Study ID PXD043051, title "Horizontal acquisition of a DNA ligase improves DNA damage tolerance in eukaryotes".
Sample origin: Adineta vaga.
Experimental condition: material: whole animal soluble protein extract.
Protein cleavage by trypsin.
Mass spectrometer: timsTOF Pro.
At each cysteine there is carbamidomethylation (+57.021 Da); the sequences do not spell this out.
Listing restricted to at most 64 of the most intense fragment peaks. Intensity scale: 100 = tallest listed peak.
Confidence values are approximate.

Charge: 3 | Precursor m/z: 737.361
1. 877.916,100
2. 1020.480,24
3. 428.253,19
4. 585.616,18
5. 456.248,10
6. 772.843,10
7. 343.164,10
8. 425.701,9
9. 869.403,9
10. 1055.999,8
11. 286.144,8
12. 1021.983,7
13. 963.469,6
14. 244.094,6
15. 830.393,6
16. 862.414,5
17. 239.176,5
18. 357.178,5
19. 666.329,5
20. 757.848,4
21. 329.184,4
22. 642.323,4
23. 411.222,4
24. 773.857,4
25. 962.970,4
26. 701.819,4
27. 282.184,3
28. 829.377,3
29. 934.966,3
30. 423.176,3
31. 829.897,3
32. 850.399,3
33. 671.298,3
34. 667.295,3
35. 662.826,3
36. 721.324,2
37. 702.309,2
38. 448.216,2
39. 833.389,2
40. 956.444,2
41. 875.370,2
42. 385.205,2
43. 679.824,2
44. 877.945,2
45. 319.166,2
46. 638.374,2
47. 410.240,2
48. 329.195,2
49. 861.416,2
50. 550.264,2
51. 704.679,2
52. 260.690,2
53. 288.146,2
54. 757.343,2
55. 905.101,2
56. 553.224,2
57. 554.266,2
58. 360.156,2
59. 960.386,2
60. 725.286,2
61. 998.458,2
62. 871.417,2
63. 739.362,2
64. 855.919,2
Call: not identified
Precursor neutral mass: 2209.061 Da